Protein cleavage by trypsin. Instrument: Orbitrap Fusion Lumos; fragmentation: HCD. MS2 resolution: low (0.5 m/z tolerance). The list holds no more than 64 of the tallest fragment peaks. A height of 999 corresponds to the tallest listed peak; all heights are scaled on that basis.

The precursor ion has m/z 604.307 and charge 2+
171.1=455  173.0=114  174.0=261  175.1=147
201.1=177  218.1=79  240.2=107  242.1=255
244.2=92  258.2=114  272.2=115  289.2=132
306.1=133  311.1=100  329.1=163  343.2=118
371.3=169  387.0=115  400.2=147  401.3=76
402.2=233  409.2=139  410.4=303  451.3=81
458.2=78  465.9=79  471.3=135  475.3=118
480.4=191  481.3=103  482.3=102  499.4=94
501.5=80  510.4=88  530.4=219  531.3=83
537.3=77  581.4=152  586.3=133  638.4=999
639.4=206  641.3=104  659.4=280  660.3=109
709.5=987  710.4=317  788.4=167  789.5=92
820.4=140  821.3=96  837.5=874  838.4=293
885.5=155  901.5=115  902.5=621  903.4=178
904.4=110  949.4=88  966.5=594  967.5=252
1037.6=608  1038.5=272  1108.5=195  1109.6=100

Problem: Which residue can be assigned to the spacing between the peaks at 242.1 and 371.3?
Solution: Between the peaks lies a gap of 129.2, matching glutamate (E), for which the residue mass is 129.0.

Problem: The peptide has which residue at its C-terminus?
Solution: Arginine, written R.

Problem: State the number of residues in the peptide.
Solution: Peptide length = 12 residues.

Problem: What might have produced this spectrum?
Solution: VAAEQAGTASFR, 0.99

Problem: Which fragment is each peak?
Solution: y3 409.2; y4 480.4; y5 581.4; y6 638.4; y7 709.5; y8 837.5; y9 966.5; y10 1037.6; y11 1108.5; b2 171.1; b3 242.1; b4 371.3; b5 499.4; y8-H2O++ 410.4; a4 343.2; a5 471.3; y6 M+1 639.4; y7 M+1 710.4; y8 M+1 838.4; y9 M+1 967.5; y10 M+1 1038.5; y11 M+1 1109.6